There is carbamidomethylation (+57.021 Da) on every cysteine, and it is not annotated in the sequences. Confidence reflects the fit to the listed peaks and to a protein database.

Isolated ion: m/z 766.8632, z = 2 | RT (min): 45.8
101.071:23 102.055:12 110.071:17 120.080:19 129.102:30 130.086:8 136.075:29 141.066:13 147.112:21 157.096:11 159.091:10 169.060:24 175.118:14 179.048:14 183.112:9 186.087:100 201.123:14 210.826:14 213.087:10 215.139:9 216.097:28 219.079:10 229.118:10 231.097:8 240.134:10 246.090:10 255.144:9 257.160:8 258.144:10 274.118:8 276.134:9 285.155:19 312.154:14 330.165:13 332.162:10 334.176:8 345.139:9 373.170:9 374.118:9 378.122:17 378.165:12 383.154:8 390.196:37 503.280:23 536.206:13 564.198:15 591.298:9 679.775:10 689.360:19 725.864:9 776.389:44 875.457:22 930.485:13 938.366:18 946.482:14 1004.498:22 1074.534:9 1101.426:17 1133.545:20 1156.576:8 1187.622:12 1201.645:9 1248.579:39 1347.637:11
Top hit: ANVDEEVSWINEK [very high]
Modifications: none | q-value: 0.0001 | Neutral mass: 1531.712 Da
Peak annotations:
186.087 b2
776.389 y6
1248.579 y10
390.196 y3
129.102 y1-18
169.060 b2-17
503.280 y4
1004.498 y8
875.457 y7
147.112 y1
1133.545 y9
285.155 b3
689.360 y5
201.123 int EV-28
102.055 imm. E
1347.637 y11
159.091 imm. W
258.144 y2-18
229.118 int EV
373.170 y3-17
374.118 int DEE
130.086 y1-17
383.154 b4-17
274.118 int SW
257.160 a3

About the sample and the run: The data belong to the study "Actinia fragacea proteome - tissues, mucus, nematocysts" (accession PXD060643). Source organism: Actinia fragacea. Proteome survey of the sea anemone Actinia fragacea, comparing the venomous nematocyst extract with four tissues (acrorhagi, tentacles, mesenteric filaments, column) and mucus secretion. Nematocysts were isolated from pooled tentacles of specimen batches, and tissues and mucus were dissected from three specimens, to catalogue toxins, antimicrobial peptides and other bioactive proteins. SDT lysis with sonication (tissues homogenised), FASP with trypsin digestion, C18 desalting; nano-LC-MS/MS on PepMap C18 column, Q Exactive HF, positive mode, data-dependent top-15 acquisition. Sample details: extract: SDT buffer protein extract, trypsin digest. Digestion: trypsin. Fragment spectra were generated by HCD and measured on Q Exactive HF.